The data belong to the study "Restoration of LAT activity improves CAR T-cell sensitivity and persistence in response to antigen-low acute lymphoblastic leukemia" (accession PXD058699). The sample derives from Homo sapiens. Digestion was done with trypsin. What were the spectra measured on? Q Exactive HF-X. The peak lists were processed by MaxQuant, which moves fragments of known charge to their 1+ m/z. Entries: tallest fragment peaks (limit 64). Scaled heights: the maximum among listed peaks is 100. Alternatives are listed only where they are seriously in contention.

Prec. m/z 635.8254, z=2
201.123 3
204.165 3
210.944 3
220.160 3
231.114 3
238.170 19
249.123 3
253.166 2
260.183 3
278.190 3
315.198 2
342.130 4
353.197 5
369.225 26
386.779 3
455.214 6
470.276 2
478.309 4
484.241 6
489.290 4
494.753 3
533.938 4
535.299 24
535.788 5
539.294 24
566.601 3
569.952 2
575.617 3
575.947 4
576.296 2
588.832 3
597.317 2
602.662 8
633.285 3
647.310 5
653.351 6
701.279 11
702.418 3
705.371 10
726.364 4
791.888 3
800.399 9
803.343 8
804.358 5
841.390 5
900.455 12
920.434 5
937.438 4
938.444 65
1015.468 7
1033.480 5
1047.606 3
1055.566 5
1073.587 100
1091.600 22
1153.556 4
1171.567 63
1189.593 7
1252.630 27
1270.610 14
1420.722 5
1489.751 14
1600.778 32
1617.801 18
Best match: EAK[Label:2H(4)]PDELMDSK[Label:2H(4)]
Match probability: 0.99
Explained intensity: 23%
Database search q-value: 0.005
From protein: Vesicle-associated membrane protein-associated protein A (VAPA, Q9P0L0)
Species: Homo sapiens
Observed mass: 1269.636 Da
Interpreted peaks: y2-18 220.16; y2 238.17; b3-18 315.20; int PDE 342.13; y3 353.20; int PDEL 455.21; y4 484.24; y9^2 535.79; y5 597.32; int PDELMD 701.28; y6 726.36; y7 841.39; y8-18 920.43; y8 938.44; b9-18 1015.47; b9 1033.48